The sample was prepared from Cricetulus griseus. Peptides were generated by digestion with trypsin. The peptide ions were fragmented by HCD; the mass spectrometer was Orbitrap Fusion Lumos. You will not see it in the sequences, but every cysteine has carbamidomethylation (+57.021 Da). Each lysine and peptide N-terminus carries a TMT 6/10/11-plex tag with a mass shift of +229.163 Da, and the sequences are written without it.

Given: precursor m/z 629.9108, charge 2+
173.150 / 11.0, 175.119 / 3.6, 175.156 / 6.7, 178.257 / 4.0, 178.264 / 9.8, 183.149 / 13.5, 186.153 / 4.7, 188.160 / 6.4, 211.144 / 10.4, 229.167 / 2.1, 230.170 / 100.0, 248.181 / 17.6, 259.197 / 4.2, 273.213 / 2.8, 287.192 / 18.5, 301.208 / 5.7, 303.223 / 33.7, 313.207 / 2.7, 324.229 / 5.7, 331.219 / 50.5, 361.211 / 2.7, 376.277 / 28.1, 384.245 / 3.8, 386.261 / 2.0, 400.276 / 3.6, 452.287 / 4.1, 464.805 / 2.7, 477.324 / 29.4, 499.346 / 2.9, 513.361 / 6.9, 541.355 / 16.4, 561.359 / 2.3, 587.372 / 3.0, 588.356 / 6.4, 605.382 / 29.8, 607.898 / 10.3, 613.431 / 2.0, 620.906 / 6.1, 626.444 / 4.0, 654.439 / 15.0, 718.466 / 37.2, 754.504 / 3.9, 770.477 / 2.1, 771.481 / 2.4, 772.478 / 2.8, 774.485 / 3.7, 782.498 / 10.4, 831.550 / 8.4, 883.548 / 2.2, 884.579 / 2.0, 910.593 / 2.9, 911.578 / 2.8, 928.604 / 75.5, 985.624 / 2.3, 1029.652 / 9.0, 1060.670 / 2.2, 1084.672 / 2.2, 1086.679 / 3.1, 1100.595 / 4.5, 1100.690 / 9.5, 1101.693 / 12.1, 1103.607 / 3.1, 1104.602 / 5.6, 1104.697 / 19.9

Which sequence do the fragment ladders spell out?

Precursor record: m/z 629.9108 | charge 2+ | neutral mass 1257.807 Da.

y-ion series, C-terminus onward, starting at 19.018 (water plus a proton):
y1 376.277: +357.259 = K(+229.16)
y2 477.324: +101.047 = T
y3 605.382: +128.058 = Q
y4 718.466: +113.084 = L/I
y5 831.550: +113.084 = L/I
y6 928.604: +97.054 = P
From the last y ion up to MH+: 330.21 = T with the terminal +229.16

With a proton (1.007) as the starting point, the b ladder from the N-terminus reads:
b1 331.219: +330.212 = T with the terminal +229.16
b3 541.355: +210.136 = a mass that would fit L/I + P
b4 654.439: +113.084 = L/I
b5 782.498: +128.059 = Q
b6 883.548: +101.050 = T
The gap from the last b ion to the whole peptide (MH+, less water) is 357.26, which corresponds to K(+229.16)

For the matched peptide, TPILQTK, the calculated mass is 1257.806 Da. The masses do not tell L from I, so that choice is not read from the ladders.

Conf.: almost certain
Identified fragments:
- whole tag, 230.170
- y6, 928.604
- b1, 331.219
- y4, 718.466
- a1, 303.223
- y3, 605.382
- y2, 477.324
- y1, 376.277
- b3, 541.355
- b4, 654.439
- internal-PI-CO, 183.149
- internal-PI, 211.144
- b5, 782.498
- y5, 831.550
- a3, 513.361
- y3-NH3, 588.356
- prec-H2O++, 620.906
- internal-PIL, 324.229
- internal-PILQ, 452.287
- a4, 626.444
- a5, 754.504
- a2, 400.276
- y3-H2O, 587.372
- y6-H2O, 910.593
- y6-NH3, 911.578
- y6++, 464.805
- b6, 883.548